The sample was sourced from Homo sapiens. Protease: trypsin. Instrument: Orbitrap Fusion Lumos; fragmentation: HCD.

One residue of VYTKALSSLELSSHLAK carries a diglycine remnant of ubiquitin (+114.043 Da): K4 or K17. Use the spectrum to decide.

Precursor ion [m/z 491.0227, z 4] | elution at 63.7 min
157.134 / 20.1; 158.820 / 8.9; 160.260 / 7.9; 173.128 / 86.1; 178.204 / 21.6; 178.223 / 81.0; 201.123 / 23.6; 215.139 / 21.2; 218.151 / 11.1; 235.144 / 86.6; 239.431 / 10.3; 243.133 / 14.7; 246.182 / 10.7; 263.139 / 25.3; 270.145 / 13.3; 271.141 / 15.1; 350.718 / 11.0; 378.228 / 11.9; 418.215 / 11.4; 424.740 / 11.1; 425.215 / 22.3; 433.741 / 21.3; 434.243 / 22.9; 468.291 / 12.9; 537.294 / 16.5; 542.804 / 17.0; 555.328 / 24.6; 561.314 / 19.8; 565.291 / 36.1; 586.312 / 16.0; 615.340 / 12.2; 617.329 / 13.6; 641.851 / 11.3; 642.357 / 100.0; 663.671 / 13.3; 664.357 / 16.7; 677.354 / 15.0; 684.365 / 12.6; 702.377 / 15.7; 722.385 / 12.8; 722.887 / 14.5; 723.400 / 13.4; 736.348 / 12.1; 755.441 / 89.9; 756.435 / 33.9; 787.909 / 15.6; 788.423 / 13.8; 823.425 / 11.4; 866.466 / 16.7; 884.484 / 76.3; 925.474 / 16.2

The site turns out to be K4: VYTK[GG]ALSSLELSSHLAK. Looking at y6 at 642.357, y7 at 755.441 and y8 at 884.484, the match is with K4, not with K17.

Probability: 99%
Marked peaks: y2 = 218.151; y4 = 468.291; y5 = 555.328; y6 = 642.357; y7 = 755.441; y7^2 = 378.228; y8 = 884.484; y10^2 = 542.804; y11^2 = 586.312; b2 = 263.139; b5 = 677.354; y2-NH3 = 201.123; y8-H2O = 866.466; y8-H2O^2 = 433.741; a2 = 235.144; LE-CO internal = 215.139; LE internal = 243.133; LSSH internal = 425.215; y8-H2O^2 13C = 434.243